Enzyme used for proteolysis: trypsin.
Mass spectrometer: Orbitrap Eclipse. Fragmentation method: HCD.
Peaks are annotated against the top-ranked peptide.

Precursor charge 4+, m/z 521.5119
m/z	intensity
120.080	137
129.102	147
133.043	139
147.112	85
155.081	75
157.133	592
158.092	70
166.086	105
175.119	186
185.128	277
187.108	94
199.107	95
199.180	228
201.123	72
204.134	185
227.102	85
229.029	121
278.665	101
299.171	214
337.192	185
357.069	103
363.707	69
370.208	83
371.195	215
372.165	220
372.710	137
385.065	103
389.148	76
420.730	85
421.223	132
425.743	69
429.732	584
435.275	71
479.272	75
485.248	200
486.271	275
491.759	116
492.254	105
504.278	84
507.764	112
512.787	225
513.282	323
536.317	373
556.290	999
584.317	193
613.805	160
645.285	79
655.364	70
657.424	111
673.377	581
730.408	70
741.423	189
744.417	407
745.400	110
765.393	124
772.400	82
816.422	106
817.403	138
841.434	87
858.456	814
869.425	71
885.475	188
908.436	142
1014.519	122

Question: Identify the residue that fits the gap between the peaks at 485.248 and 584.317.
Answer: A gap of 99.069 fits valine (V), residue mass 99.068.

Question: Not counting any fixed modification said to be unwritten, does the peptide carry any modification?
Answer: Yes, it carries carbamidomethylation on C6.

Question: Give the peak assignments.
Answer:
y1 +K	147.112
y2 +G	204.134
y7	772.400
y8 +L	885.475
y9 +E	1014.519
y9++	507.764
y10++ +P	556.290
y10+++	371.195
y11++ +D	613.805
b3 +AYH	372.165
b4 +L	485.248
b5 +V	584.317
y1-H2O	129.102
y2-NH3	187.108
int(C[+57.0215]LD)	389.148
int(LVC[+57.0215]L)	486.271
int(YHLV)	513.282
immonium C(cam)	133.043

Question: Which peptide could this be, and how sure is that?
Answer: AYHLVC[+57.0215]LDPELDRAPEGK
Posterior probability: 99%

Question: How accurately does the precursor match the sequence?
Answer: The mass error is -0.9 ppm, as the calculated m/z is 521.5124.

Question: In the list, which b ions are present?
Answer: b3, b4 and b5.

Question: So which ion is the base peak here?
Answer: m/z 556.290, ion y10++, the last 10 residues (PELDRAPEGK), charge 2+.